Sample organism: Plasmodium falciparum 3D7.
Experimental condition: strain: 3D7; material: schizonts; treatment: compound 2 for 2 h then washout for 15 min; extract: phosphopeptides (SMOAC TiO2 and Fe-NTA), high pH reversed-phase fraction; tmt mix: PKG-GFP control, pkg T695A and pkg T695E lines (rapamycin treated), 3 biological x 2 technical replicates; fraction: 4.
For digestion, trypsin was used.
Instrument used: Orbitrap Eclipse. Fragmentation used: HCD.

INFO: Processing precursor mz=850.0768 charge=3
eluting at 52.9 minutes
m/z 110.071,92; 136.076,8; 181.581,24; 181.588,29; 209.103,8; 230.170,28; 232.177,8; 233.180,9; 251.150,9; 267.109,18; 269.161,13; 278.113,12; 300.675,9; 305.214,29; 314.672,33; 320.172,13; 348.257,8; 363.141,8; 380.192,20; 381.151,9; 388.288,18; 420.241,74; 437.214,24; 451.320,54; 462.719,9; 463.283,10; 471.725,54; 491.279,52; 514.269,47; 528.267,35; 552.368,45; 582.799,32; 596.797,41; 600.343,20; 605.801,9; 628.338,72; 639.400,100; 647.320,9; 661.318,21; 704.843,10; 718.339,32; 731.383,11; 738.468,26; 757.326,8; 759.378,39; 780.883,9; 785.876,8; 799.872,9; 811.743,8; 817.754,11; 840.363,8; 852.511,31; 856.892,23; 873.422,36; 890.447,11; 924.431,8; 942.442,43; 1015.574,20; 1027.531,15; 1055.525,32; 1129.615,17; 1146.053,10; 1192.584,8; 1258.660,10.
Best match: (tmtpro)-DAHMNS(ph)LHENYNVSTK(tmtpro)
P(correct): 99%
Mass error: +0.4 ppm
Bond coverage: 13 of 15
From protein: Uncharacterized protein (PF3D7_1140400, Q8IHW1)
Taxon: Plasmodium falciparum
Order not shown by the fragments: S6-H8
What each peak is: 110.071 is immonium H | 136.076 is immonium Y | 209.103 is AH internal | 251.150 is LH internal | 267.109 is HE internal | 278.113 is NY internal | 305.214 is intact tag | 314.672 is b3++ | 363.141 is HEN-H2O internal | 380.192 is b4++ | 381.151 is HEN internal | 420.241 is b1+ | 437.214 is b5++ | 451.320 is y1+ | 463.283 is a2+ | 471.725 is b6-H3PO4++ | 491.279 is b2+ | 528.267 is b7-H3PO4++ | 552.368 is y2+ | 596.797 is b8-H3PO4++ | 600.343 is a3+ | 628.338 is b3+ | 639.400 is y3+ | 661.318 is b9-H3PO4++ | 718.339 is b10-H3PO4++ | 731.383 is a4+ | 738.468 is y4+ | 759.378 is b4+ | 799.872 is b11-H3PO4++ | 852.511 is y5+ | 856.892 is b12-H3PO4++ | 873.422 is b5+ | 942.442 is b6-H3PO4+ | 1015.574 is y6+ | 1055.525 is b7-H3PO4+ | 1129.615 is y7+ | 1192.584 is b8-H3PO4+ | 1258.660 is y8+